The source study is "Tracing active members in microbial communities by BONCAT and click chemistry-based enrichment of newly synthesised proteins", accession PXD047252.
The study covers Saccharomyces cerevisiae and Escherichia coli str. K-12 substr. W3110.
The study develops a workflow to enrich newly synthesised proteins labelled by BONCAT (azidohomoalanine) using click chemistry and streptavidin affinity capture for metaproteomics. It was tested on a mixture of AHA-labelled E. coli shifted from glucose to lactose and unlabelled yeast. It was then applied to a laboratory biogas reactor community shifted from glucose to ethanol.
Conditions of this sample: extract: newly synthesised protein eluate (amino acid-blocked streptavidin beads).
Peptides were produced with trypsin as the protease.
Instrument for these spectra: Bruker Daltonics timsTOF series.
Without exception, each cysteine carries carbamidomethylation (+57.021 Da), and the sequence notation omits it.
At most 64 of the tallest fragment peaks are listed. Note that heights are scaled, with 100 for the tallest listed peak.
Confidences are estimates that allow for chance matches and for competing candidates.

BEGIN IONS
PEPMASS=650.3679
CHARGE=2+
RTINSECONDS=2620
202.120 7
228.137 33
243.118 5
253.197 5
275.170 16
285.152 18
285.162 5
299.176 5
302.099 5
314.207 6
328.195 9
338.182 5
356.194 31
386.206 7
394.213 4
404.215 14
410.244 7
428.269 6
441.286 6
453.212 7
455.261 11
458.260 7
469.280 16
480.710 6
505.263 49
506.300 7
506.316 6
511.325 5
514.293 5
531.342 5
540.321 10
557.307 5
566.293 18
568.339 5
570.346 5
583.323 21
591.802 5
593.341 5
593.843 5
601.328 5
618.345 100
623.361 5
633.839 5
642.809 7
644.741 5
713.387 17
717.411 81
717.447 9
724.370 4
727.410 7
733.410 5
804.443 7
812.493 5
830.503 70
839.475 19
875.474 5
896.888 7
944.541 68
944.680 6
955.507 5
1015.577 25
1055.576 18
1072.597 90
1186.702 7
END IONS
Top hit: [Carbamyl]-ALGANLVLTEGAK
How sure: 0.70
Observed mass: 1298.721 Da
Ions assigned: 618.345 is y6, 1072.597 is y11, 717.411 is y7, 830.503 is y8, 944.541 is y9, 505.263 is y5, 228.137 is b2, 356.194 is b4, 1015.577 is y10, 583.323 is b6, 1055.576 is y11-17, 285.152 is b3, 566.293 is b6-17, 275.170 is y3, 404.215 is y4, 328.195 is a4, 386.206 is y4-18, 453.212 is b5-17, 314.207 is internal-VLT, 593.843 is y12(2+) isotope, 593.341 is y12(2+), 601.328 is y6-17, 338.182 is b4-18, 812.493 is y8-18